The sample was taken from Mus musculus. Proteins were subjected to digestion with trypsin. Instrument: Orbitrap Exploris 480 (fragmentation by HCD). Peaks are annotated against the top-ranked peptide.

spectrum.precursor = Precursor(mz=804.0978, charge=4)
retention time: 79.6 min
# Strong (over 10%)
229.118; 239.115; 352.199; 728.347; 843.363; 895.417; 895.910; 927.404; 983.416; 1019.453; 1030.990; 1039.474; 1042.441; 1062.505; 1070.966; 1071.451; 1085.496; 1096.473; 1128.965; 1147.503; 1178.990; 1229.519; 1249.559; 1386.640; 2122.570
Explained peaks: y5 (728.347), y6 +D (843.363), y8 +EL (1085.496), y14^2 (927.404), y16^2 +TE (1042.441), y17^2 +G (1070.966), y19^2 +TD (1178.990), y20^2 +T (1229.519), b2 +VE (229.118), b19^2 (983.416)
What it could be:
- VEIGGDGQTTDGTEPSHM[+15.9949]HYELDENYFR, probability 90%
Formula: C136H197N37O52S
Calculated monoisotopic mass: 3212.3629 Da
Protein match: Galactocerebrosidase (Galc, P54818)
Protein's organism: Mus musculus